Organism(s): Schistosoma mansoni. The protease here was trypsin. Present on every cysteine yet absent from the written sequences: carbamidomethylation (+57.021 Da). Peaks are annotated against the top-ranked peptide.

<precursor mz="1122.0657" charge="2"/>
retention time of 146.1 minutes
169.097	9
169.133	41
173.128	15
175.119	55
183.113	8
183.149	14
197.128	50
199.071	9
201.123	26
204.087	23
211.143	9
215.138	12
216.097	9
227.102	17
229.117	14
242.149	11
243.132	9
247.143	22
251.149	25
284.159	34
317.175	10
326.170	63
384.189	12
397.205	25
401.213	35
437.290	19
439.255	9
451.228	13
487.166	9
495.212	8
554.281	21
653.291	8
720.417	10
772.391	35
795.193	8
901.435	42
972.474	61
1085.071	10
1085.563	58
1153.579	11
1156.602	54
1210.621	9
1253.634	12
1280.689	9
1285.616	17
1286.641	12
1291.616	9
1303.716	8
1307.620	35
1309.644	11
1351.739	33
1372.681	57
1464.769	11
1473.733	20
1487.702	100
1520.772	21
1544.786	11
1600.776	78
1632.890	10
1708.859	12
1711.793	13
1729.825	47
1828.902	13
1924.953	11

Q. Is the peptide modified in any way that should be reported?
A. The answer is no.

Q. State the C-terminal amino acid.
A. Arginine, written R.

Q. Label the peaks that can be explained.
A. 175.119: y1 +R; 401.213: y3 +PE; 772.391: y7; 901.435: y8 +E; 972.474: y9 +A; 1085.563: y10 +L; 1156.602: y11 +A; 1285.616: y12 +E; 1372.681: y13 +S; 1487.702: y14 +D; 1600.776: y15 +L; 1729.825: y16 +E; 1828.902: y17 +V; 247.143: b2 +VF; 384.189: y3-NH3; 1711.793: y16-H2O; 1253.634: b12-H2O; 169.097: int AP; 169.133: int PV-CO; 197.128: int PV; 201.123: int VE-CO; 215.138: int EL-CO; 227.102: int PE; 229.117: int VE; 243.132: int EL; 326.170: int PVE; 397.205: int APVE; 439.255: int PVEL; 554.281: int PVELD

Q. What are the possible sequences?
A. {"VFAPVELDSEALAETAAQPER": "99%"}